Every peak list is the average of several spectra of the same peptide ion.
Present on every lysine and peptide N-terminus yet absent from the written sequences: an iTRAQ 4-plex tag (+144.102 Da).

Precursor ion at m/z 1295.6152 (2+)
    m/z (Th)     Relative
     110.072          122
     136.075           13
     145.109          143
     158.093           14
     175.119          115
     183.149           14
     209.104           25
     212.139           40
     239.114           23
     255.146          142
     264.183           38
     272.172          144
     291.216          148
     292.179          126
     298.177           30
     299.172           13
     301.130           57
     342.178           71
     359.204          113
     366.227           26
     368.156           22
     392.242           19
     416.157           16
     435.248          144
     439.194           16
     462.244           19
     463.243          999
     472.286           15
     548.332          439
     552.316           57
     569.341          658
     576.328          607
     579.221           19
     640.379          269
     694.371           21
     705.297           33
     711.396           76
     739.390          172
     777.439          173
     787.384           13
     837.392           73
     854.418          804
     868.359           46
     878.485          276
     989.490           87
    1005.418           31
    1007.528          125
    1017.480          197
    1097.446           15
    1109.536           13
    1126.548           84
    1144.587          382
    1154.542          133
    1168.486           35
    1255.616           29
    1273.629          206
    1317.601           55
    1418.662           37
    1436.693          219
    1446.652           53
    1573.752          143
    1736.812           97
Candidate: FGNIYDYHYEHETHAPLSPR
ID confidence: 0.99
Modifications: only the fixed ones | Formula: C116[13C]3H164N31[15N]O34 | Calculated mass: 2589.2159 Da | Share of listed intensity explained: 94%
Fragment assignments:
m/z 110.07: immonium H
m/z 136.08: immonium Y
m/z 145.11: cleaved tag
m/z 158.09: y1-NH3
m/z 175.12: y1
m/z 209.10: int(HA)
m/z 239.11: int(TH)
m/z 255.15: y2-NH3
m/z 264.18: a1
m/z 272.17: y2
m/z 292.18: b1
m/z 298.18: int(PLS)
m/z 301.13: int(YH)
m/z 342.18: y3-NH3
m/z 359.20: y3
m/z 368.16: int(HET)
m/z 416.16: int(DYH)
m/z 435.25: a3
m/z 439.19: int(ETHA)
m/z 463.24: b3
m/z 472.29: y4
m/z 548.33: a4
m/z 552.32: y5-NH3
m/z 569.34: y5
m/z 576.33: b4
m/z 579.22: int(YDYH)
m/z 640.38: y6
m/z 711.40: a5
m/z 739.39: b5
m/z 777.44: y7
m/z 787.38: y13++
m/z 837.39: b6-NH3
m/z 854.42: b6
m/z 878.49: y8
m/z 989.49: a7
m/z 1007.53: y9
m/z 1017.48: b7
m/z 1126.55: a8
m/z 1144.59: y10
m/z 1154.54: b8
m/z 1255.62: y11-H2O
m/z 1273.63: y11
m/z 1317.60: b9
m/z 1418.66: a10
m/z 1436.69: y12
m/z 1446.65: b10
m/z 1573.75: y13
m/z 1736.81: y14

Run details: In terms of species, the sample is from Plasmodium falciparum. Fragmentation mode: HCD.